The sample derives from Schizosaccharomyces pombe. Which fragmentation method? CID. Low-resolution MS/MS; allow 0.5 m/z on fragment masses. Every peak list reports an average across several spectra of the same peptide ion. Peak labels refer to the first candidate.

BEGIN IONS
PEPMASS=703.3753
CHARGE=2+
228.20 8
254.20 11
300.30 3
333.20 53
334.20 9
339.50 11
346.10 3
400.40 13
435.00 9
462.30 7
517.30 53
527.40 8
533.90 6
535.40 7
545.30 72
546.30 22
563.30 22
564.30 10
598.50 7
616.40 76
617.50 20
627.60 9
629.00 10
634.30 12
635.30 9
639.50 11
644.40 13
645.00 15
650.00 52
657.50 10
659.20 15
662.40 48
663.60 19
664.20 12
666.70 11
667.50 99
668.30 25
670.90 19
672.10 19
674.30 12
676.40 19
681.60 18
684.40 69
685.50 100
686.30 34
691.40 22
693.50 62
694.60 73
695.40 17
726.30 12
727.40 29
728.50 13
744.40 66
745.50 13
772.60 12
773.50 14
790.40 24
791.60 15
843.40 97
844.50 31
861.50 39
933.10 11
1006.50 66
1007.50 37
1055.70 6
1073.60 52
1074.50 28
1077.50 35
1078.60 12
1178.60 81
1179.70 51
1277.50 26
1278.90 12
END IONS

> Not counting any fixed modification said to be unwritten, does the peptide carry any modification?
No modification to report.

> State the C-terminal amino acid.
That is arginine (R).

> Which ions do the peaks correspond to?
333.20 is y3 | 545.30 is y5 | 616.40 is y6 | 744.40 is y7 | 843.40 is y8 | 1006.50 is y9 | 1077.50 is y10 | 1178.60 is y11 | 639.50 is y12^2+ | 228.20 is b2 | 400.40 is b4 | 563.30 is b5 | 662.40 is b6 | 790.40 is b7 | 861.50 is b8 | 1073.60 is b10 | 527.40 is y5-H2O | 598.50 is y6-H2O | 727.40 is y7-NH3 | 644.40 is b6-H2O | 773.50 is b7-NH3 | 1055.70 is b10-H2O | 535.40 is a5 | 694.60 is parent-H2O^2+ | 564.30 is b5 isotope | 617.50 is y6 isotope | 663.60 is b6 isotope | 728.50 is y7-NH3 isotope | 745.50 is y7 isotope | 791.60 is b7 isotope | 844.50 is y8 isotope | 1007.50 is y9 isotope | 1074.50 is b10 isotope | 1078.60 is y10 isotope | 1179.70 is y11 isotope

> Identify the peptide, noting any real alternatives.
KVTAYVQAPDGTR (confidence 99%)